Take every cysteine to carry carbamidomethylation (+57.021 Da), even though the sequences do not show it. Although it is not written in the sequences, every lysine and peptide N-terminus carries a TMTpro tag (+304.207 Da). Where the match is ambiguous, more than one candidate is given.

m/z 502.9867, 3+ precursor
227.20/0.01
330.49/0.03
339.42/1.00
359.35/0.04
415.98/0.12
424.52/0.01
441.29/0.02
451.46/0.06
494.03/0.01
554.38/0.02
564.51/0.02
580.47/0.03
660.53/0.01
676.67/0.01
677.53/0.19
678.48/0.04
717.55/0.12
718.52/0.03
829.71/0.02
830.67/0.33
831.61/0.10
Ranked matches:
#1 LIEGLPEK - 0.99
PTMs: only the fixed ones | Molecular formula: C57[13C]14H121N11[15N]4O19 | Precursor error: +4.5 ppm | Matched intensity: 93% | Backbone bonds with an ion: 4 of 7 | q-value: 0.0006 | From protein: Large ribosomal subunit protein mL37 (MRPL37, Q9BZE1) | Protein positions: 128-135 | Species: Homo sapiens | Precursor neutral mass: 1505.938 Da
Ion assignments:
mz,ion
339.42,y3^2
359.35,b4^2
415.98,b5^2
451.46,y1
580.47,y2
677.53,y3
678.48,y3+i
717.55,b4
718.52,b4+i
830.67,b5
831.61,b5+i

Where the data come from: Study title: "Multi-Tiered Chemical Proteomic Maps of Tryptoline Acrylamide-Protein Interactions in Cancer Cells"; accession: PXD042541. Taxonomy: Homo sapiens. Conditions of this sample: strain: Ramos; material: cells. The protein sample was treated with trypsin for digestion. These are CID spectra. Fragment masses are of low resolution, good to about 0.5 m/z.